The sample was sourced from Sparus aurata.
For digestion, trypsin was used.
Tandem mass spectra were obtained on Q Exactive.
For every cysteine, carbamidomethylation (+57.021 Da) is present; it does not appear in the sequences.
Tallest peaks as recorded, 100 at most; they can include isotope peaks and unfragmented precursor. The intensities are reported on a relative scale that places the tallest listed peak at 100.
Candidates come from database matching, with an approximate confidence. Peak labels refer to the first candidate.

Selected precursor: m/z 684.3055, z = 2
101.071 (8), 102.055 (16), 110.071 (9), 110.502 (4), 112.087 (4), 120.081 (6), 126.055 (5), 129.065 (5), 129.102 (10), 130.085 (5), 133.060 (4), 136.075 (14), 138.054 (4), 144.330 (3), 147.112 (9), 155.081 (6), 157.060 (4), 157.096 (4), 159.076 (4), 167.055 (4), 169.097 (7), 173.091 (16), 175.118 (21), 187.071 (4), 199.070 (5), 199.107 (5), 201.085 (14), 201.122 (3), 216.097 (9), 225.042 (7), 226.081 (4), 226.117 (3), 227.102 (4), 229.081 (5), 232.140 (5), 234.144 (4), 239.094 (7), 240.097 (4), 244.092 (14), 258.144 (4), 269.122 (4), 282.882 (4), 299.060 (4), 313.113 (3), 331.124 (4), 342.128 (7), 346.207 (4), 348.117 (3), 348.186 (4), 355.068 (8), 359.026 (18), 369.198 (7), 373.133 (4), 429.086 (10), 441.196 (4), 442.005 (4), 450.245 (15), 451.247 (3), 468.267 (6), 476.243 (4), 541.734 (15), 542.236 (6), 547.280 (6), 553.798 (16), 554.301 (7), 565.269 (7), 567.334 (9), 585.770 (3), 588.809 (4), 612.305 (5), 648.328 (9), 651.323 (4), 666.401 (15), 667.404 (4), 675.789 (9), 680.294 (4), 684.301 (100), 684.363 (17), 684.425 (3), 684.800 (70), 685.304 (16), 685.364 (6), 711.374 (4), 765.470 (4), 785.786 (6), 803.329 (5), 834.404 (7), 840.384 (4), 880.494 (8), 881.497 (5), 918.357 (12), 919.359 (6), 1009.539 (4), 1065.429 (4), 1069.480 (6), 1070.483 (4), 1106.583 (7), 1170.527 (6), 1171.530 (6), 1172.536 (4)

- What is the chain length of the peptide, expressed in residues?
  It contains 11 residues.

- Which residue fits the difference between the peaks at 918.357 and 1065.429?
  It works out to 147.072, which fits phenylalanine (F) (residue mass 147.068).

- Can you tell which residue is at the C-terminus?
  The residue is arginine (R).

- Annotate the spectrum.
  imm(Q) at 101.071, imm(E) at 102.055, imm(R-NH3) at 112.087, imm(F) at 120.081, a2 at 129.102, b2 at 157.096, y1 at 175.118, a3 at 258.144, y3 at 450.245, y3 13C at 451.247, y8++ at 541.734, y8++ 13C at 542.236, y4 at 565.269, precursor-NH3++ at 675.789, y5 at 680.294, precursor++ at 684.301, precursor++ 13C at 684.800, precursor++ 13C2 at 685.304, b7 at 803.329, b8 at 918.357, b8 13C at 919.359, b9 at 1065.429

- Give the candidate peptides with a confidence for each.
  VGEMRDDDFQR
Confidence: 99%